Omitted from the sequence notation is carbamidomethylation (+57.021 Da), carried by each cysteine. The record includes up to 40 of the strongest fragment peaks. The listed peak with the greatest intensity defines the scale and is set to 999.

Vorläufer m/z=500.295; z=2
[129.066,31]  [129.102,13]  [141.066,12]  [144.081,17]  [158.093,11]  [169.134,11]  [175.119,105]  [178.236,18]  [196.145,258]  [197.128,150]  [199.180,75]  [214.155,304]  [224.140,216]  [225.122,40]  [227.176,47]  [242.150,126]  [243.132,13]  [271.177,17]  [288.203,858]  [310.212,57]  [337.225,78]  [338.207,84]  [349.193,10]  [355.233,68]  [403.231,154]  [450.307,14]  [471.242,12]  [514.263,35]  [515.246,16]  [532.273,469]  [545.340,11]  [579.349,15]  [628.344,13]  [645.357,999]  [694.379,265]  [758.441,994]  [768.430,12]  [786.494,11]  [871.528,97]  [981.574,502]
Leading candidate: QLILEDLR
Estimated confidence: 0.99
Chemical formula: C44H78N12O14 | Calculated monoisotopic mass: 998.5760 Da | Precursor neutral mass: 998.575 Da
Ion assignments: y1 = 175.119; y2 = 288.203; y3 = 403.231; y4 = 532.273; y5 = 645.357; y6 = 758.441; y7 = 871.528; b2 = 242.150; b3 = 355.233; y1-NH3 = 158.093; y2-NH3 = 271.177; y4-H2O = 514.263; y4-NH3 = 515.246; b2-H2O = 224.140; b2-NH3 = 225.122; b3-H2O = 337.225; b3-NH3 = 338.207; b4-H2O = 450.307; b5-H2O = 579.349; b6-H2O = 694.379; a2 = 214.155; int LI-CO = 199.180; int LI = 227.176; int LE = 243.132

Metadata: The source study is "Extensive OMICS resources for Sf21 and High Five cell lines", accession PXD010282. Organisms in this study: Spodoptera frugiperda and Trichoplusia ni. Experimental condition: strain: High Five; material: cells; extract: tryptic peptides, high pH reversed-phase prefractionated; method: MaxQuant Andromeda peak list, HCD FTMS. Cleavage enzyme: trypsin. Fragments with a clear isotope pattern were recalculated as singly charged ions.